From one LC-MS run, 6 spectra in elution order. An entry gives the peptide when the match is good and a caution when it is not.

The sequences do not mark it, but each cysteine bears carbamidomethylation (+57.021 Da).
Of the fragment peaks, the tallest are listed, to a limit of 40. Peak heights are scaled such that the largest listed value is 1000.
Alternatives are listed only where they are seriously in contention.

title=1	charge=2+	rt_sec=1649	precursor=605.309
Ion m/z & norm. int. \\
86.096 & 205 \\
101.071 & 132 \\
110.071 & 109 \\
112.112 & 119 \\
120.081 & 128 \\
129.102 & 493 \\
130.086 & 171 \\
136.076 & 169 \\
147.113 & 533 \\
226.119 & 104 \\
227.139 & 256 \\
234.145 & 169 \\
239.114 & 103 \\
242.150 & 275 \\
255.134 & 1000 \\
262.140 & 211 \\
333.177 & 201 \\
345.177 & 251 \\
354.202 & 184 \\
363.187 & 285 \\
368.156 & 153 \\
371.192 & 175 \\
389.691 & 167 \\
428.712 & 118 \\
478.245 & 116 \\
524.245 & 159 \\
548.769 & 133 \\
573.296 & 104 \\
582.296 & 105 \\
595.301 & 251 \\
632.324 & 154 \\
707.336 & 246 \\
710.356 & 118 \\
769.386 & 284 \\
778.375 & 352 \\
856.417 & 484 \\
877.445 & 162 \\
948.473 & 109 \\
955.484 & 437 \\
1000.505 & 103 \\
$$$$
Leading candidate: (+26.02)-IDVSHEAVADK
Assignment confidence: 75%
Alternatives: none
Assignments: y1 +K = 147.113 | y2 +D = 262.140 | y3 +A = 333.177 | y6 +EAV = 632.324 | y7 +H = 769.386 | y8 +S = 856.417 | y8 2+ = 428.712 | y9 +V = 955.484 | y9 2+ = 478.245 | b2 +(+26.02)-ID = 255.134 | b3 +V = 354.202 | b6 +SHE = 707.336 | b7 +A = 778.375 | b7 2+ = 389.691 | b8 +V = 877.445 | b9 +A = 948.473 | y1-H2O = 129.102 | y1-NH3 = 130.086 | a1 = 112.112 | a2 = 227.139 | AVA internal = 242.150 | EAVA internal = 371.192 | imm L/I = 86.096 | imm H = 110.071

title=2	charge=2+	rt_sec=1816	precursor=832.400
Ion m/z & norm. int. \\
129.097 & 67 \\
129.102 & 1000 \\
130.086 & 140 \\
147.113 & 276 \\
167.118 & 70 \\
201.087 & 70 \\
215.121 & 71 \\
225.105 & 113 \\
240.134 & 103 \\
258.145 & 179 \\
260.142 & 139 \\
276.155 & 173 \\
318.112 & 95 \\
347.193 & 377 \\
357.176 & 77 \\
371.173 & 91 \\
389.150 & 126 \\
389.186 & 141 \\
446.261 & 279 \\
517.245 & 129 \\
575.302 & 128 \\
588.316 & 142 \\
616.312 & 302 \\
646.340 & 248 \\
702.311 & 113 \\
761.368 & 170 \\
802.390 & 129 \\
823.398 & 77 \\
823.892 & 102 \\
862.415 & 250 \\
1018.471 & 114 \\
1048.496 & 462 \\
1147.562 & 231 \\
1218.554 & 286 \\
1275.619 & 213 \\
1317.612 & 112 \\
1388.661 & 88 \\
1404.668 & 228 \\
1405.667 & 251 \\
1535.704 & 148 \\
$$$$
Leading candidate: KMEGAVWTN(+0.98)AEVAEK
Assignment confidence: 99%
Alternatives: none
Assignments: y1 +K = 147.113 | y2 +E = 276.155 | y3 +A = 347.193 | y4 +V = 446.261 | y5 +E = 575.302 | y6 +A = 646.340 | y7 +N(+0.98) = 761.368 | y8 +T = 862.415 | y9 +W = 1048.496 | y10 +V = 1147.562 | y12 +GA = 1275.619 | y13 +E = 1404.668 | y14 +M = 1535.704 | b2 +KM = 260.142 | b3 +E = 389.186 | b5 +GA = 517.245 | b6 +V = 616.312 | b7 +W = 802.390 | b9 +TN(+0.98) = 1018.471 | b11 +AE = 1218.554 | b12 +V = 1317.612 | b13 +A = 1388.661 | y1-H2O = 129.102 | y1-NH3 = 130.086 | y2-H2O = 258.145 | b3-H2O = 371.173 | a6 = 588.316 | prec-H2O 2+ = 823.398 | prec-NH3 2+ = 823.892 | AE internal = 201.087 | MEG internal = 318.112 | EGAV internal = 357.176 | MEGA internal = 389.150 | y13 isotope = 1405.667

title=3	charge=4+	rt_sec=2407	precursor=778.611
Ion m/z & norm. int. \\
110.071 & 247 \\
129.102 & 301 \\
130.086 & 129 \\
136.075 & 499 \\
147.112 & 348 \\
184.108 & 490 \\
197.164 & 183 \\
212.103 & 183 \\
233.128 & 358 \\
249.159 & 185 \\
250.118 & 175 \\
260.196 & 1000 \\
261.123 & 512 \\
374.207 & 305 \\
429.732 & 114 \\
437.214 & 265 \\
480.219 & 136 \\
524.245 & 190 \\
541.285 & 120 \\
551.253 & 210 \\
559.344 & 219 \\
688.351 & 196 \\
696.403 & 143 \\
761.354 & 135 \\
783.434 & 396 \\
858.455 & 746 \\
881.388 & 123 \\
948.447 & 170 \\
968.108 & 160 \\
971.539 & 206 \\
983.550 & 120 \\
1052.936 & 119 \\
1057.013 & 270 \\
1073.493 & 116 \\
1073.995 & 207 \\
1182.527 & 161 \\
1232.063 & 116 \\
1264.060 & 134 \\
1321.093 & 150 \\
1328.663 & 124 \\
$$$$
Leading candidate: NPPYLYAM(+15.99)SYNQMHN(+0.98)SEATVSHALDIK
Assignment confidence: 35%
Alternatives: NPPYLYAM(+15.99)SYN(+0.98)QMHNSEATVSHALDIK (confidence 35%); NPPYLYAM(+15.99)SYNQ(+0.98)MHNSEATVSHALDIK (confidence 10%)
Assignments for the leading candidate: y1 +K = 147.112 | y2 +I = 260.196 | y5 +ALD = 559.344 | y6 +H = 696.403 | y7 +S = 783.434 | y9 +TV = 983.550 | y17 2+ = 948.447 | y19 2+ +SY = 1073.493 | y21 2+ +AM(+15.99) = 1182.527 | y22 2+ +Y = 1264.060 | b2 +NP = 212.103 | y1-H2O = 129.102 | y1-NH3 = 130.086 | y22-CH4SO 2+ = 1232.063 | a2 = 184.108 | PY-CO internal = 233.128 | PY internal = 261.123 | PYL internal = 374.207 | HALD internal = 437.214 | imm H = 110.071 | imm Y = 136.075 | y19 2+ isotope = 1073.995

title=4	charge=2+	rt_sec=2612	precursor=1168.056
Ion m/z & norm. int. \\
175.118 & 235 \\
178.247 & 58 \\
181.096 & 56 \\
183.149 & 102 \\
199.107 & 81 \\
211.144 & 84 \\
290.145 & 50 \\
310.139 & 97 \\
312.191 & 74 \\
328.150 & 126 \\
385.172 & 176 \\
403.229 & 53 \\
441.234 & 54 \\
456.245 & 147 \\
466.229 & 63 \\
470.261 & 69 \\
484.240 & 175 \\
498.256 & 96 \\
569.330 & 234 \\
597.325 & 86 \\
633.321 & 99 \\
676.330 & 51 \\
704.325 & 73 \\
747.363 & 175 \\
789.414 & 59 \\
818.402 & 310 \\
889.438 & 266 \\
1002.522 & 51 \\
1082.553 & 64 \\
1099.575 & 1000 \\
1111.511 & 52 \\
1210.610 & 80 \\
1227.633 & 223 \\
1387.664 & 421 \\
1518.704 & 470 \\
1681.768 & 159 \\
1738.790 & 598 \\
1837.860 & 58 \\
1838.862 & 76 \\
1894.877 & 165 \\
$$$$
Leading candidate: LPTEGVGYMCQPLAANSE(+14.02)IDR
Assignment confidence: 90%
Alternatives: none
Assignments: y1 +R = 175.118 | y2 +D = 290.145 | y3 +I = 403.229 | y5 +SE(+14.02) = 633.321 | y6 +N = 747.363 | y7 +A = 818.402 | y8 +A = 889.438 | y9 +L = 1002.522 | y10 +P = 1099.575 | y11 +Q = 1227.633 | y12 +C = 1387.664 | y13 +M = 1518.704 | y14 +Y = 1681.768 | y15 +G = 1738.790 | y16 +V = 1837.860 | y17 +G = 1894.877 | y20 2+ +PTE = 1111.511 | b2 +LP = 211.144 | b3 +T = 312.191 | b4 +E = 441.234 | b5 +G = 498.256 | b6 +V = 597.325 | y10-NH3 = 1082.553 | y11-NH3 = 1210.610 | a2 = 183.149 | a5 = 470.261 | a6 = 569.330 | PT-H2O internal = 181.096 | PT internal = 199.107 | PTE-H2O internal = 310.139 | PTE internal = 328.150 | PTEG internal = 385.172 | PTEGV internal = 484.240 | y16 isotope = 1838.862

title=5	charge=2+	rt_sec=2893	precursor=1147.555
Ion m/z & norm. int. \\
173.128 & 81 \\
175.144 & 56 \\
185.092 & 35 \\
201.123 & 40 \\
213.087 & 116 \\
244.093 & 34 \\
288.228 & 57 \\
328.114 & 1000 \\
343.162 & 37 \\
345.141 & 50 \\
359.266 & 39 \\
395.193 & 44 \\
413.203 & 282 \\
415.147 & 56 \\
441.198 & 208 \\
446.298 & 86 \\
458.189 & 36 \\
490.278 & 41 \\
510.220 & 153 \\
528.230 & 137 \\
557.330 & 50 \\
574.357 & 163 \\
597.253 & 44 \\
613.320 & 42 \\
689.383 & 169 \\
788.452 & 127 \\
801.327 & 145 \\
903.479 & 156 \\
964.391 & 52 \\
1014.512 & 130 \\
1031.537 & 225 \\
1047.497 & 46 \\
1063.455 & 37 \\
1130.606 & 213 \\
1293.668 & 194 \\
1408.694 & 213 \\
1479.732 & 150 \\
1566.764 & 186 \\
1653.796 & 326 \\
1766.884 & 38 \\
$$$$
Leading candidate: unidentified

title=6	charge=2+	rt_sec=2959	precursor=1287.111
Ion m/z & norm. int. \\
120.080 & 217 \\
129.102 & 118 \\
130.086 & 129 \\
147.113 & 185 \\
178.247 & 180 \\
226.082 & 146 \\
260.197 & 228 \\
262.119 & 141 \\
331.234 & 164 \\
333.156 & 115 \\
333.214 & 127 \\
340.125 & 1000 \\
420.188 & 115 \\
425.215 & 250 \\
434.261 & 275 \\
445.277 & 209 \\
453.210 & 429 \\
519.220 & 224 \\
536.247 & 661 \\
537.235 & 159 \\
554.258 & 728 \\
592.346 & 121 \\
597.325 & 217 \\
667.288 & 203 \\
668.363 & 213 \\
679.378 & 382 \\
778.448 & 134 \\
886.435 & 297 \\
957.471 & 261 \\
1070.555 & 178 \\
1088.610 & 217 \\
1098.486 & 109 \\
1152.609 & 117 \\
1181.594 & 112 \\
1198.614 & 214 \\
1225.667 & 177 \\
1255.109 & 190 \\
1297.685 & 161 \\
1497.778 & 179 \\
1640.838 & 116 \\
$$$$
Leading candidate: AN(-17.03)GNLTMGENLADHGGLM(+15.99)VSFNALK
Assignment confidence: 60%
Alternatives: ANGN(-17.03)LTMGENLADHGGLM(+15.99)VSFNALK (confidence 10%)
Assignments for the leading candidate: y1 +K = 147.113 | y2 +L = 260.197 | y3 +A = 331.234 | y4 +N = 445.277 | y5 +F = 592.346 | y6 +S = 679.378 | y7 +V = 778.448 | y11 = 1152.609 | b3 +AN(-17.03)G = 226.082 | b4 +N = 340.125 | b5 +L = 453.210 | b6 +T = 554.258 | b11 = 1098.486 | y1-H2O = 129.102 | y1-NH3 = 130.086 | y11-CH4SO = 1088.610 | y12-CH4SO = 1225.667 | b6-H2O = 536.247 | b6-NH3 = 537.235 | b7-H2O = 667.288 | a5 = 425.215 | prec-CH4SO 2+ = 1255.109 | FN internal = 262.119 | FNA internal = 333.156 | SFNA internal = 420.188 | imm F = 120.080

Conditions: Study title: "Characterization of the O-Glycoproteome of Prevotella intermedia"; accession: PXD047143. Taxon: Prevotella intermedia ATCC 25611 = DSM 20706. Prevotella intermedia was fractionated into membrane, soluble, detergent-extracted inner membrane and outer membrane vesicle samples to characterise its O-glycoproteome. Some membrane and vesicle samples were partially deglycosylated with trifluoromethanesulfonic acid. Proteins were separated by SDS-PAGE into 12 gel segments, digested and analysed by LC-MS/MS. The sample: strain: ATCC 25611. Cleaved with trypsin. Instrument used: Orbitrap Fusion Lumos.